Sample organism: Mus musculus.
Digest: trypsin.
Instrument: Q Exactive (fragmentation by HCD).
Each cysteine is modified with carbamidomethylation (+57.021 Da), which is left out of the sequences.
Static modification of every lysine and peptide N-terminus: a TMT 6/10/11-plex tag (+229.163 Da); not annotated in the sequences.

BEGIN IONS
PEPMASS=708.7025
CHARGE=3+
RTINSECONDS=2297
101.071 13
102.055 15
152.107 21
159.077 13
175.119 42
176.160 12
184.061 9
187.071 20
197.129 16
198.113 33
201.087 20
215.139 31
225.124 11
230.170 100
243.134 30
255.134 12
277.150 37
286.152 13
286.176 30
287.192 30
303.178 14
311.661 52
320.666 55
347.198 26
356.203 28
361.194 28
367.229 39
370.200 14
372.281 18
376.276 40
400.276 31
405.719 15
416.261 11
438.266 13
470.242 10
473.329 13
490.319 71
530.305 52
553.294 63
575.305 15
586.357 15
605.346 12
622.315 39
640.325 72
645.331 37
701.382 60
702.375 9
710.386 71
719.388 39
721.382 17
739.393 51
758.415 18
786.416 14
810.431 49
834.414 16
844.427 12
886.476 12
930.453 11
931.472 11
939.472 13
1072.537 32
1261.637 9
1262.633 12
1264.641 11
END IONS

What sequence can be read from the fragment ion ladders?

The precursor has m/z 708.7025 and charge 3+, which gives a neutral mass of 2123.086 Da.

From a start of water plus a proton (19.018), the y ions read from the C-terminal end:
y1 175.119: +156.101 = R
y2 303.178: +128.059 = Q
y3 416.261: +113.083 = L/I
y4 530.305: +114.044 = N
y5 645.331: +115.026 = D
y6 758.415: +113.084 = L/I
y7 886.476: +128.061 = Q
y 1072.537: +186.061 = a gap (could be W, or A + D, or E + G, in either order)
From the last y ion up to MH+: 1051.56 = a stretch of undetermined residues

The b ions, taken from the N-terminus, build up from a proton (1.007):
b1 367.229: +366.222 = H with the terminal +229.16
b2 438.266: +71.037 = A
b3 553.294: +115.028 = D
b4 640.325: +87.031 = S
b5 739.393: +99.068 = V
b6 810.431: +71.038 = A
b7 939.472: +129.041 = E

b 939.472 plus y 1072.537 differs from the neutral mass plus two protons by 113.09 = L/I

These steps get as far as HADSVAEL[gap 186.061]QLDNLQR, leaving the gaps open. Mass does not tell L from I, so L stands for either.

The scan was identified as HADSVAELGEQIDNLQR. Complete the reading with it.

186.061: GE, 186.064 by calculation
Its calculated mass is 2123.081 Da, and the precursor gives 2123.086.

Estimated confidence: 0.99
Fragment annotation:
mz,ion
101.07,immonium Q
102.06,immonium E
159.08,internal-AD-CO
175.12,y1
187.07,internal-AD
201.09,internal-AE
215.14,internal-EL-CO
225.12,internal-EL-H2O
230.17,whole tag
243.13,internal-EL
277.15,b3++
286.15,y2-NH3
303.18,y2
311.66,b4-H2O++
320.67,b4++
361.19,b5-H2O++
367.23,b1
370.20,b5++
405.72,b6++
416.26,y3
438.27,b2
470.24,b7++
530.31,y4
553.29,b3
622.32,b4-H2O
640.33,b4
645.33,y5
721.38,b5-H2O
739.39,b5
758.42,y6
810.43,b6
886.48,y7
939.47,b7
1072.54,y9